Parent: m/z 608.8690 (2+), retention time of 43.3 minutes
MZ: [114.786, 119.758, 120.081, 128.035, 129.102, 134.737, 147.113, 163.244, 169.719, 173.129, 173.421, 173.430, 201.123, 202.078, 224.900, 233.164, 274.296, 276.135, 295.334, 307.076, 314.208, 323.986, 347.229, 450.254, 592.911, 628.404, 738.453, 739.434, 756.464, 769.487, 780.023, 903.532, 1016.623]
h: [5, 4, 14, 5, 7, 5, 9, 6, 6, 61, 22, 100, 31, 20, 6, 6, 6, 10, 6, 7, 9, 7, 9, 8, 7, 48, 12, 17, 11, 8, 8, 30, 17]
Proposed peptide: SLIFQPLASLK (prob. 0.99)
Elemental formula: C58H97N13O15 | Monoisotopic mass: 1215.7227 Da | Share of listed intensity explained: 54% | Cleavages seen: 6 of 10 | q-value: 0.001 | Source protein: ATP-dependent 6-phosphofructokinase (pfkmb, A0A1S3LCK1) | Residues: 714-724 | Residues the ladder does not order: S1-L2, P6-A8, S9-L10
Fragment ions: imm(F) 120.081 | y1-H2O 129.102 | y1 147.113 | a2 173.129 | b2 201.123 | int FQ 276.135 | b3 314.208 | y3 347.229 | y6 628.404 | y7-H2O 738.453 | y7-NH3 739.434 | y7 756.464 | y8 903.532 | y9 1016.623

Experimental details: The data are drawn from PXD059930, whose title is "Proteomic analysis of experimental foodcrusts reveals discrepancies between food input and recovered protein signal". The sample was digested using trypsin. The spectra come from Orbitrap Fusion, and fragmentation was by HCD.